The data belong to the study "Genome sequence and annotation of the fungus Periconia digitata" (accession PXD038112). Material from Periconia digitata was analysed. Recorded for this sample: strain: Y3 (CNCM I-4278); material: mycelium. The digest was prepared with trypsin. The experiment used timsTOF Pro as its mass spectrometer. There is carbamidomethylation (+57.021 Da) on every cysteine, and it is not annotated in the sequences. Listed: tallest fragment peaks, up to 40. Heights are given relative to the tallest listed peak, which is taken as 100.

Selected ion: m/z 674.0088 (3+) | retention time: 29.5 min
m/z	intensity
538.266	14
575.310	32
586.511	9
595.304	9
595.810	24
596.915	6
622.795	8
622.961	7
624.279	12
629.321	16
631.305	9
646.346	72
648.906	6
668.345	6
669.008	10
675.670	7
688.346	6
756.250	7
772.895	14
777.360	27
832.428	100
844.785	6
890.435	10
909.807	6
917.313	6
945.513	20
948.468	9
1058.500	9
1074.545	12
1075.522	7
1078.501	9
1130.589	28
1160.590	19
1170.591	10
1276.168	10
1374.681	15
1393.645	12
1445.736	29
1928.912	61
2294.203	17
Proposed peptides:
  AHGPQSAQLGQLWAVTAER - strong
Mods: none
Theoretical neutral mass: 2019.0286 Da
Share of listed intensity explained: 59%
Bonds covered: 7 of 18
From protein: TOG domain-containing protein (PDIGIT_LOCUS11610, A0A9W4XXU1)
Protein positions: 739-757
Taxon: Periconia digitata
Neutral mass: 2019.005 Da
Order taken from the database: A1-Q8, G10-Q11, T16-R19
Fragment annotation: 575.310 y5, 646.346 y6 +A, 832.428 y7 +W, 945.513 y8 +L, 1130.589 y10 +GQ, 777.360 b8, 890.435 b9 +L, 1075.522 b11 +GQ, 538.266 b11++, 1374.681 b13 +LW, 1445.736 b14 +A, 772.895 b15++ +V, 629.321 y6-NH3, 1058.500 b11-NH3, 1170.591 b12-H2O, 668.345 p-NH3+++